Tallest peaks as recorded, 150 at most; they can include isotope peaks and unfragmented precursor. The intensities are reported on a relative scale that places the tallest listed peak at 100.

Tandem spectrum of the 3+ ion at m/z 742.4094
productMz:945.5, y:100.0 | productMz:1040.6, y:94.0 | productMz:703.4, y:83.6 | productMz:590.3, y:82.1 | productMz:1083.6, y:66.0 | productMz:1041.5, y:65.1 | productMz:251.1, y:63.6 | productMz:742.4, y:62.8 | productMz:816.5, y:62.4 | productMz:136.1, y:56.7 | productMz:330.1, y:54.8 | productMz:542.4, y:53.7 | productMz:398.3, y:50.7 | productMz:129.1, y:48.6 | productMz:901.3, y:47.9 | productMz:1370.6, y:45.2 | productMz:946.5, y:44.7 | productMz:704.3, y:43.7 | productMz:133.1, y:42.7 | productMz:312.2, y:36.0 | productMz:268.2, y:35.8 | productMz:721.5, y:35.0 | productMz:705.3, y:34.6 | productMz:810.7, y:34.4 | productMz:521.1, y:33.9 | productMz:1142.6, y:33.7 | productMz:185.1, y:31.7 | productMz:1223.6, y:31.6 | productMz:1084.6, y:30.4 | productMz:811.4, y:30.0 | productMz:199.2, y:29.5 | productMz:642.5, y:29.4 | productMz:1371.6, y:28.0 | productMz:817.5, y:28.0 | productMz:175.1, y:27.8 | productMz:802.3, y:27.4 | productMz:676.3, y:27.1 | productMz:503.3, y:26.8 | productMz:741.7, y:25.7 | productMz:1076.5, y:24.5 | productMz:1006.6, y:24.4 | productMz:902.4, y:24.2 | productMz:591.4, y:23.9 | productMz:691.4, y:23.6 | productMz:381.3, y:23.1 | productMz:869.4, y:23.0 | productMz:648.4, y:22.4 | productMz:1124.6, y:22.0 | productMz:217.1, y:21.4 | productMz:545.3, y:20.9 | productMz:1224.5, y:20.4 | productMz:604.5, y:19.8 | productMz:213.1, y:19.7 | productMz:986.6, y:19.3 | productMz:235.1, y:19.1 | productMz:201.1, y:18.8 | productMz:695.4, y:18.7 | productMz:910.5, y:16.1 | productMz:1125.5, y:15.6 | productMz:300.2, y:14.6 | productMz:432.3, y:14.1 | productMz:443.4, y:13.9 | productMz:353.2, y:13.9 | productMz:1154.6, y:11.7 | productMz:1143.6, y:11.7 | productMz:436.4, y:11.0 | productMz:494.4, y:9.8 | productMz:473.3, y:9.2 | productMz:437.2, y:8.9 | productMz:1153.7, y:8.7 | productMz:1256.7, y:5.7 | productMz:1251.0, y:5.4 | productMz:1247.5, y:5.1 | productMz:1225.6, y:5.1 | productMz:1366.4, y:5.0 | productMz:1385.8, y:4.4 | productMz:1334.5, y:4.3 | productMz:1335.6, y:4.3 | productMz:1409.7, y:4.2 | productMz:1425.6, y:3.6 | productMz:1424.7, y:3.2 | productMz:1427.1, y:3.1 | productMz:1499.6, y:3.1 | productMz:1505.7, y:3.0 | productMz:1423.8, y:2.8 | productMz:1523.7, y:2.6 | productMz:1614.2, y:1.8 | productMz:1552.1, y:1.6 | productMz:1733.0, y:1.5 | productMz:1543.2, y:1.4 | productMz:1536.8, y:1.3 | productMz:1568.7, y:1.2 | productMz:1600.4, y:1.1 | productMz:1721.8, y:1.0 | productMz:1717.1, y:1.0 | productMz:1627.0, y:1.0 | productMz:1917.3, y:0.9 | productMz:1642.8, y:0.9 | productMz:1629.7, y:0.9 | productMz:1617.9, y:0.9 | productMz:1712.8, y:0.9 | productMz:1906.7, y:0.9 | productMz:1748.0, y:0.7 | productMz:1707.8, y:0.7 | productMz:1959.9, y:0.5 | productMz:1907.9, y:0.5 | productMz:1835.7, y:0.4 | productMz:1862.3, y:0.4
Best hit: SDMMSHLVKIPGIIISASAVR
Match probability: 99%
Modified residues: none
Elemental formula: C97H169N27O28S2
Calculated mass: 2224.2072 Da
Precursor error: -0.4 ppm
Protein match: DNA replication licensing factor MCM5 (Mcm5, P49718)
Protein's organism: Mus musculus
Order not fixed by the main ion series: S1-L7, K9-I10, G12-I13, S18-V20
Ions assigned: 703.4 y7, 590.3 y6, 1083.6 y11, 816.5 y8, 542.4 y11(2+), 901.3 b8, 704.3 y7 isotope, 1142.6 b10, 1084.6 y11 isotope, 817.5 y8 isotope, 175.1 y1, 802.3 b7, 503.3 y5, 902.4 b8 isotope, 591.4 y6 isotope, 1124.6 b10-H2O, 217.1 y4(2+), 986.6 y10, 1125.5 b10-H2O isotope, 432.3 y4, 1143.6 b10 isotope, 1409.7 b13, 1505.7 b14-NH3, 1423.8 y14

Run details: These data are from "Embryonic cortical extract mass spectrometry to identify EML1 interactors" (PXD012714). The sample originates from Mus musculus. Sample details: strain: Swiss; material: embryonic cerebral cortex lysate; time: embryonic day 13.5; extract: Strep-Tactin pull-down, on-bead tryptic digest. The enzyme used for digestion was trypsin. MS/MS on Orbitrap Fusion, fragmentation by HCD. Fragment m/z values are accurate only to about 0.5.